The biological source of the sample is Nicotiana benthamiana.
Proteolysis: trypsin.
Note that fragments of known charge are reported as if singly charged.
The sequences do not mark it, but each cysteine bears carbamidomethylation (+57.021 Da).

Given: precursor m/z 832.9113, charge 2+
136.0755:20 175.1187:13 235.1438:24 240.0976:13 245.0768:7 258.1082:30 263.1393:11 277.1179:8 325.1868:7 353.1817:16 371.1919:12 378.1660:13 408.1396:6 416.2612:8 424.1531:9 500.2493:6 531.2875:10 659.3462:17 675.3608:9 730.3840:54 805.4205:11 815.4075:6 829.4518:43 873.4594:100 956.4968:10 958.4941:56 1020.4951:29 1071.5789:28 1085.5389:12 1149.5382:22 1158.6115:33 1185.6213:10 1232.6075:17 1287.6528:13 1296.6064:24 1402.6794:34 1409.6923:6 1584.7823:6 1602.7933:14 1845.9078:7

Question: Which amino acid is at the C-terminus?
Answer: R, arginine.

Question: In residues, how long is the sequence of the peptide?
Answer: It has 14 residues.

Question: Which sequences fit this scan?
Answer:
  VYDESLEVAQDLQR | 0.99

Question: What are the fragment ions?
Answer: 136.0755 = immonium Y; 175.1187 = y1; 235.1438 = a2; 245.0768 = int(DE); 263.1393 = b2; 378.1660 = b3; 408.1396 = int(YDE); 416.2612 = y3; 531.2875 = y4; 659.3462 = y5; 730.3840 = y6; 829.4518 = y7; 958.4941 = y8; 1071.5789 = y9; 1158.6115 = y10; 1287.6528 = y11; 1402.6794 = y12